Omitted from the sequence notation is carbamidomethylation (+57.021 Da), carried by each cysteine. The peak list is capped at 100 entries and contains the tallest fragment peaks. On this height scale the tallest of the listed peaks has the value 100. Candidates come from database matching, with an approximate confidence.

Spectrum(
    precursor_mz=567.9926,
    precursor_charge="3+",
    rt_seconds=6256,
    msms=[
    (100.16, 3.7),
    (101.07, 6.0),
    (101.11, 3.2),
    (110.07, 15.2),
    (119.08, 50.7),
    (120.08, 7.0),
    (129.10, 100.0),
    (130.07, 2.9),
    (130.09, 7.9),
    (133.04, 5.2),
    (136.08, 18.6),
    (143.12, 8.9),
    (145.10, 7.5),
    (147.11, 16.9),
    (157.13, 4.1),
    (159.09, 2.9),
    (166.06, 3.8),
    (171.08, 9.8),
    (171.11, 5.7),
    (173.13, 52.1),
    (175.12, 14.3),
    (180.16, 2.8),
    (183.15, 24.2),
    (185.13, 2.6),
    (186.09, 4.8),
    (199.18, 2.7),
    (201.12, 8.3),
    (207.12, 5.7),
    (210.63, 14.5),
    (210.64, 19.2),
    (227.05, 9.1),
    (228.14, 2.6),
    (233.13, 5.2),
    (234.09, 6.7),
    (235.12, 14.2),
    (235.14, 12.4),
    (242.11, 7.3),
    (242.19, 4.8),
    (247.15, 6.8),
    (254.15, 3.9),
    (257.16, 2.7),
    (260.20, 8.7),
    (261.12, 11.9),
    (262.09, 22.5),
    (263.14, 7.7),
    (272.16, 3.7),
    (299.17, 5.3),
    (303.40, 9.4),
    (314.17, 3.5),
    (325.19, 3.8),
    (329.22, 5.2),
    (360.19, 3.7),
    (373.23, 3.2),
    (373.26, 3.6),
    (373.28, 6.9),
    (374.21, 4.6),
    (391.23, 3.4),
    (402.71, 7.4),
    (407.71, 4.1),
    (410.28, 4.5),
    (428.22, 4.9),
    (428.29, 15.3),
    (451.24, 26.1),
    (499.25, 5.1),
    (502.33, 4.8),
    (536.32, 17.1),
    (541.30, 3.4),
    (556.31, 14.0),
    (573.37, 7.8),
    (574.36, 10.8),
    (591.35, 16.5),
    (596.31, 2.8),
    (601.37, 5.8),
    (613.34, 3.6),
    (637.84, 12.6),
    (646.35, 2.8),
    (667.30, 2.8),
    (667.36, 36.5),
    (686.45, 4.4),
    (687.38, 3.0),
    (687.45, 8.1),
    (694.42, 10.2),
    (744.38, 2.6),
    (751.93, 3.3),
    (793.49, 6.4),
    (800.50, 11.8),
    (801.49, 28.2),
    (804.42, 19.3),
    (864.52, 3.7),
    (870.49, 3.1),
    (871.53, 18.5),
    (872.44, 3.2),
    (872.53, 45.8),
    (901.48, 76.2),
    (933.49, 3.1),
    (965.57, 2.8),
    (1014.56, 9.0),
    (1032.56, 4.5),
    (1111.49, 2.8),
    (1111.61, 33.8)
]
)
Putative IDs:
1. SLKVYPLPHMYVVR: 99%
Calculated monoisotopic mass: 1700.9436 Da; Precursor mass error: +7.2 ppm; Bond coverage: 11 of 13; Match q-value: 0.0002; From protein: Succinate dehydrogenase [ubiquinone] iron-sulfur subunit, mitochondrial (SdhB, P21914); Location: 131-144; Precursor neutral mass: 1700.956 Da
Ions assigned: 101.11: immonium K, 110.07: immonium H, 136.08: immonium Y, 173.13: a2, 175.12: y1, 201.12: b2, 257.16: y2-NH3, 329.22: b3, 360.19: internal VYP, 373.26: y3, 374.21: internal YPL, 391.23: internal KVY, 402.71: y6++, 410.28: b4-H2O, 428.29: b4, 451.24: y7++, 536.32: y4, 556.31: y9++, 591.35: b5, 637.84: y10++, 667.36: y5, 687.38: y11++, 801.49: b7, 804.42: y6, 901.48: y7, 1014.56: y8, 1111.61: y9
Probable co-eluting peptide: TCANLAEILK, 2+, precursor 566.81. Ions: 147.11: y1, 260.20: y2, 262.09: b2, 373.28: y3, 502.33: y4, 573.37: y5, 686.45: y6, 800.50: y7, 871.53: y8

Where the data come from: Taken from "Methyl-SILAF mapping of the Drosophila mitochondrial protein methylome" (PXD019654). This one is from Drosophila melanogaster. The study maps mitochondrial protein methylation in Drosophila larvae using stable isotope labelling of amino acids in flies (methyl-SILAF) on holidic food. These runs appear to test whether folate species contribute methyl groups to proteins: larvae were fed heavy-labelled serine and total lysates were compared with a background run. The proteins had been digested by trypsin. Method used for fragmentation: HCD.